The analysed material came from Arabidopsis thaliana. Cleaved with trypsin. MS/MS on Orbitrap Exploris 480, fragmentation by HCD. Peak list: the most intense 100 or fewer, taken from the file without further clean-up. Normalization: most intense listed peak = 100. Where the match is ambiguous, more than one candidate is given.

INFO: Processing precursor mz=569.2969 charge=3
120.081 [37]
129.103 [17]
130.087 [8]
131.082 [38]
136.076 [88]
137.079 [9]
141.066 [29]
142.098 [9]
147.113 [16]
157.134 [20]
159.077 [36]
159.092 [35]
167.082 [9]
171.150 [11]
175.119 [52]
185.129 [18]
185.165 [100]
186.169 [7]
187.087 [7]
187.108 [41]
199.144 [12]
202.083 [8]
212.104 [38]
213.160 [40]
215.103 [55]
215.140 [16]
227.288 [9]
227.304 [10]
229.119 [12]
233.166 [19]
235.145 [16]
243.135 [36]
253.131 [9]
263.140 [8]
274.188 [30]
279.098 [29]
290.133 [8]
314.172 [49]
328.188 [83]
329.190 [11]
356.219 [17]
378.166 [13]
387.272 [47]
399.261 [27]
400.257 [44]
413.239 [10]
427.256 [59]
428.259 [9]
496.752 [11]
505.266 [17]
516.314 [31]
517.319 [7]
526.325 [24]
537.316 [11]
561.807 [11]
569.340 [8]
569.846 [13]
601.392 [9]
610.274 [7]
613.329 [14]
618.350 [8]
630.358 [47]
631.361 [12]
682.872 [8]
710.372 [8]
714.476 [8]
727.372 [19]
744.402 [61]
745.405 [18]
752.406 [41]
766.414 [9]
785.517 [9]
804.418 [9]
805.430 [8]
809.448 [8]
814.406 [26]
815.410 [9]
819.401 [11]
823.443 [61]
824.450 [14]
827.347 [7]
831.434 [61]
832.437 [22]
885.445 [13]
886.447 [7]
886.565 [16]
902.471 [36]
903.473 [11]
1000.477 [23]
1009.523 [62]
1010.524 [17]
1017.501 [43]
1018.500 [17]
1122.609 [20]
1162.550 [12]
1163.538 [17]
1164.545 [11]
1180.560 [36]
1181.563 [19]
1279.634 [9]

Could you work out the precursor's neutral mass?
First m/z − 1.00728, then × 3: 1704.869 Da.

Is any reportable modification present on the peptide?
Yes. To report: deamidation on N7.

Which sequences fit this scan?
VLDVVYN(deam)ASNNELVR
Estimated probability: 99%

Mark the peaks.
- 175.119: y(1)
- 274.188: y(2)
- 387.272: y(3)
- 516.314: y(4)
- 630.358: y(5)
- 744.402: y(6)
- 831.434: y(7)
- 902.471: y(8)
- 1017.501: y(9)
- 1180.560: y(10)
- 1279.634: y(11)
- 213.160: b(2)
- 328.188: b(3)
- 427.256: b(4)
- 526.325: b(5)
- 804.418: b(7)
- 613.329: y(5)-NH3
- 727.372: y(6)-NH3
- 814.406: y(7)-NH3
- 885.445: y(8)-NH3
- 1000.477: y(9)-NH3
- 1162.550: y(10)-H2O
- 1163.538: y(10)-NH3
- 185.165: a(2)
- 399.261: a(4)
- 131.082: int AS-CO
- 141.066: int AS-H2O
- 159.077: int AS
- 171.150: int VV-CO
- 187.108: int DV-CO
- 199.144: int VV
- 202.083: int SN
- 215.103: int DV
- 215.140: int EL-CO
- 229.119: int LD
- 235.145: int VY-CO
- 243.135: int EL
- 263.140: int VY
- 279.098: int YN(deam)
- 314.172: int DVV
- 378.166: int VYN(deam)
- 136.076: Imm-Y
- 137.079: Imm-Y 13C
- 186.169: a(2) 13C
- 329.190: b(3) 13C
- 428.259: b(4) 13C
- 517.319: y(4) 13C
- 631.361: y(5) 13C
- 745.405: y(6) 13C
- 815.410: y(7)-NH3 13C
- 832.437: y(7) 13C
- 886.447: y(8)-NH3 13C
- 903.473: y(8) 13C
- 1018.500: y(9) 13C
- 1164.545: y(10)-NH3 13C
- 1181.563: y(10) 13C

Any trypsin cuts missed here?
No.